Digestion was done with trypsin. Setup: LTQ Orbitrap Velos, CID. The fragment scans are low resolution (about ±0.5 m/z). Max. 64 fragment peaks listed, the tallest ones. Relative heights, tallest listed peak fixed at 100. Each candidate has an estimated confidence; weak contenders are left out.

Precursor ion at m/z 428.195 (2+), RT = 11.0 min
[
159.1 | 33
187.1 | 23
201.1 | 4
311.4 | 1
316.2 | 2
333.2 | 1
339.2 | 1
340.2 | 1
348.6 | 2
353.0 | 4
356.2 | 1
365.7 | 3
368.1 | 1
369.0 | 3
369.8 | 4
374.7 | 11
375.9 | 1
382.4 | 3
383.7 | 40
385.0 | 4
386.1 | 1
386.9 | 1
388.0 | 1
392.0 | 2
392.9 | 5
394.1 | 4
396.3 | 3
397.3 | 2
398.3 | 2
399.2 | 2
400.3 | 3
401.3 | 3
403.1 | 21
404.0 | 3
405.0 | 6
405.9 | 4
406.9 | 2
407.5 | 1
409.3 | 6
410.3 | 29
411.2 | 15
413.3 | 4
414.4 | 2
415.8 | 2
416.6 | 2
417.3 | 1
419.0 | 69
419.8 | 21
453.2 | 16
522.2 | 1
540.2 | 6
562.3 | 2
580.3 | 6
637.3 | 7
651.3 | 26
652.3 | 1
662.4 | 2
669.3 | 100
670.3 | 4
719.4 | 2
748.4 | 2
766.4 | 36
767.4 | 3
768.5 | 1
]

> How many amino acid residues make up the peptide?
The peptide has 8 residues.

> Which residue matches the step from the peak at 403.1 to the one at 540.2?
Gap: 137.1 | Match: histidine (H) | Residue mass: 137.1

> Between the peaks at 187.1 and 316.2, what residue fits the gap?
For a gap of 129.1, the match is glutamate (E), with residue mass 129.0.

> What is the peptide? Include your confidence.
SVEHPSEA [0.99]

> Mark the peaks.
y4 at 403.1 | y5 at 540.2 | y6 at 669.3 | b2 at 187.1 | b3 at 316.2 | b4 at 453.2 | b6 at 637.3 | b7 at 766.4 | b7 2+ at 383.7 | y2-H2O at 201.1 | y6-H2O at 651.3 | b7-H2O 2+ at 374.7 | a2 at 159.1 | parent-H2O 2+ at 419.0 | y4 13C at 404.0 | y6-H2O 13C at 652.3 | y6 13C at 670.3 | b7 13C at 767.4